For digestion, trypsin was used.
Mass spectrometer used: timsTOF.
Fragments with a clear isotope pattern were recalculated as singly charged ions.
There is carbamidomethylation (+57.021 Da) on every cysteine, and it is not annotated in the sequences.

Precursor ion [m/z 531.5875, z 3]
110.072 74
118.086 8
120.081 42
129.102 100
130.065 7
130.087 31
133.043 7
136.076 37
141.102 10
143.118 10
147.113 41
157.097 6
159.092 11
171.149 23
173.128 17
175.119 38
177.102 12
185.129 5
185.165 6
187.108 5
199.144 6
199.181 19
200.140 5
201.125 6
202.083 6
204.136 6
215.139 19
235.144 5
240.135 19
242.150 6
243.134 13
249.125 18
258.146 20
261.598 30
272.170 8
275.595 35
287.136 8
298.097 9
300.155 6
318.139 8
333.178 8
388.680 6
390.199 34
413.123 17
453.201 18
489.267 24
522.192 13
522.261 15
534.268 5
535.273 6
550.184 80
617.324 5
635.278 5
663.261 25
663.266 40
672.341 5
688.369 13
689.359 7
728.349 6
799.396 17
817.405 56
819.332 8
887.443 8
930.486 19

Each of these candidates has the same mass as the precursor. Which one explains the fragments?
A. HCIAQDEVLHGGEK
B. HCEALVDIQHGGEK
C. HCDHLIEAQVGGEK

C, i.e. HCDHLIEAQVGGEK. b and y ions with a match: 5 for A, 5 for B and 16 for C.

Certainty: 99%
Assigned peaks:
147.113,y1
333.178,y3
390.199,y4
489.267,y5
617.324,y6
688.369,y7
817.405,y8
930.486,y9
728.349,y13^2
298.097,b2
413.123,b3
550.184,b4
275.595,b4^2
663.266,b5
388.680,b6^2
453.201,b7^2
129.102,y1-18
130.087,y1-17
258.146,y2-18
799.396,y8-18
522.192,a4
157.097,internal VG
215.139,internal IE-28
243.134,internal IE
110.072,imm(H)
133.043,imm(C(cam))